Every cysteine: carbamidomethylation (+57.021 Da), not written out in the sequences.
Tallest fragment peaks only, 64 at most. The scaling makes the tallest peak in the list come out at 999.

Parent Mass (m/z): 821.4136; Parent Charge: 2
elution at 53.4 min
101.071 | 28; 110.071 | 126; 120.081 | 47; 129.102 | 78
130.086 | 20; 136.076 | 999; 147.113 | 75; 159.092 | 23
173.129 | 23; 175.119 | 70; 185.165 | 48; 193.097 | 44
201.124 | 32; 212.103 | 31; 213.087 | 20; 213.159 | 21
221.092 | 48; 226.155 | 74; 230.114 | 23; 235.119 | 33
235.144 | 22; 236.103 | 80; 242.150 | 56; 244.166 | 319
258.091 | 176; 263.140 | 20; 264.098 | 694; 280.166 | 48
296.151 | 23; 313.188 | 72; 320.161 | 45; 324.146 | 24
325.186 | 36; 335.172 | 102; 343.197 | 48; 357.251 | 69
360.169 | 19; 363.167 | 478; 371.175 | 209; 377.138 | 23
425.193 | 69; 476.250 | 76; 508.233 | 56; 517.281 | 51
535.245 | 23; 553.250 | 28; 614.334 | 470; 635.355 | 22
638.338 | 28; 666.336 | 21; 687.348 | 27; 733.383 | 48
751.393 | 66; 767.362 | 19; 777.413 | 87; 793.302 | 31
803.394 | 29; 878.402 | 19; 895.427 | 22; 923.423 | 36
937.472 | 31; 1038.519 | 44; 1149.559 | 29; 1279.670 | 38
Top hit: [Carbamyl]-GYVIQTWHPCLPK
How sure: firm
Next best: n/a
Mods: carbamylation on the N-terminus
Formula: C76H112N20O19S
Mass error: -0.4 ppm
Intensity explained: 85%
Source protein: Phospholipid scramblase 1 (PLSCR1, O15162)
Residues: 204-216
Measured neutral mass: 1640.813 Da
Residues the ladder does not order: G1-Y2
Annotation: 136.08 = imm Y; 264.10 = b2; 363.17 = b3; 614.33 = y5; 244.17 = y2; 371.18 = int. PCL; 258.09 = int. PC; 110.07 = imm H; 335.17 = a3; 236.10 = a2; 129.10 = y1-H2O; 476.25 = b4; 147.11 = y1; 226.16 = y2-H2O; 357.25 = y3; 425.19 = int. TWH; 751.39 = y6; 242.15 = int. IQ; 508.23 = int. HPCL; 517.28 = y4; 185.17 = int. VI-CO; 343.20 = int. IQT; 1038.52 = y8; 1279.67 = y10; 325.19 = int. IQT-H2O; 235.12 = int. HP; 937.47 = y7; 212.10 = int. QT-H2O; 1149.56 = y9-NH3; 101.07 = imm Q; 553.25 = int. QTWH; 687.35 = b6-H2O; 324.15 = int. WH; 159.09 = imm W; 296.15 = int. WH-CO; 230.11 = int. QT; 235.14 = int. YV-CO; 213.16 = int. VI; 130.09 = y1-NH3; 263.14 = int. YV

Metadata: Taxonomy: Homo sapiens. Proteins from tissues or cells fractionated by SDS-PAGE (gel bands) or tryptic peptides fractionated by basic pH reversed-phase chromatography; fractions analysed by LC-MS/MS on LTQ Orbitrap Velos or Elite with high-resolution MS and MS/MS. Sample details: clinical group: histologically normal; time: adult; material: monocytes; extract: basic reversed-phase peptide fractionation; method: basic reversed-phase fractionation, LTQ Orbitrap Velos; fraction: 15. Precursor fragmentation: HCD.